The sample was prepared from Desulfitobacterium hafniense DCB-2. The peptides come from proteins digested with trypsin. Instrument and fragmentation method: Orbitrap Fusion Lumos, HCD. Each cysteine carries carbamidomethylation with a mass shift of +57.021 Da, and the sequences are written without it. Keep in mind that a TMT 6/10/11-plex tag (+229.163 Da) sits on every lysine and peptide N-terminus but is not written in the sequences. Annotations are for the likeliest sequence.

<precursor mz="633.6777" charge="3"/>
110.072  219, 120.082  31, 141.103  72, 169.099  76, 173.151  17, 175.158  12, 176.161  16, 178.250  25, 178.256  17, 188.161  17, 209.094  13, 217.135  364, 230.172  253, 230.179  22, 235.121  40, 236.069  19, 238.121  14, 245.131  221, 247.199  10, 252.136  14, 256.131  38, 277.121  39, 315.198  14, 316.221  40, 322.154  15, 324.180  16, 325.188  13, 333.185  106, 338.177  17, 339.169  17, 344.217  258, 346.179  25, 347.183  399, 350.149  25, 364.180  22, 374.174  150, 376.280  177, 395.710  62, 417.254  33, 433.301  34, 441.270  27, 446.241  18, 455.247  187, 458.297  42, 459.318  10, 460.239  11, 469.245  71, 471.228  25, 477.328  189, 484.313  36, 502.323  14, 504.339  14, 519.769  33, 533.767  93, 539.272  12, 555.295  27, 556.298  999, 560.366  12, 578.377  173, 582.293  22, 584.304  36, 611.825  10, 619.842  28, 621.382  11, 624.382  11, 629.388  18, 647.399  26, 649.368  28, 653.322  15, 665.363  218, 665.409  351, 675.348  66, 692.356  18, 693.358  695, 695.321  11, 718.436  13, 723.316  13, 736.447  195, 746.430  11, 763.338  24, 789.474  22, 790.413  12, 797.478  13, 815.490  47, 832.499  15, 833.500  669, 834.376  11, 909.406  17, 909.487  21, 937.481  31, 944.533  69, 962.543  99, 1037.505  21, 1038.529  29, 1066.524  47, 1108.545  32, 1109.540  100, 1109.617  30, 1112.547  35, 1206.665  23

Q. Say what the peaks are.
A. H immonium 110.072, F immonium 120.082, int. PA-CO 141.103, int. PA 169.099, int. PF-CO 217.135, whole tag 230.172, int. HP 235.121, int. PAS-H2O 238.121, int. PF 245.131, int. PAS 256.131, int. FE 277.121, a1 316.221, b4-H2O²⁺ 338.177, b1 344.217, b4²⁺ 347.183, int. PDH 350.149, int. PFE 374.174, y1 376.280, b5²⁺ 395.710, y6²⁺ 417.254, b2 441.270, y2-H2O 459.318, b6-H2O²⁺ 460.239, b6²⁺ 469.245, int. PFEP 471.228, y2 477.328, b7²⁺ 533.767, b3-NH3 539.272, b3 556.298, y3-H2O 560.366, y3 578.377, b8²⁺ 582.293, y4-H2O 647.399, a4 665.363, y4 665.409, b4-H2O 675.348, b4 693.358, y5-H2O 718.436, int. PDHPFE 723.316, y5 736.447, b5 790.413, y6-H2O 815.490, y6 833.500, a6 909.487, b6 937.481, y7-H2O 944.533, y7 962.543, a7 1038.529, b7 1066.524, y8 1109.617, y9 1206.665

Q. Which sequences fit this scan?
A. NPDHPFEPASTTK 0.99

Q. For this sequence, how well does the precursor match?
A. Since the calculated m/z is 633.6719, the error works out to +9.1 ppm.

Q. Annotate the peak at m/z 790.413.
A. The peak at m/z 790.413 is the ion b5, which here means the first 5 residues (NPDHP), charge 1+.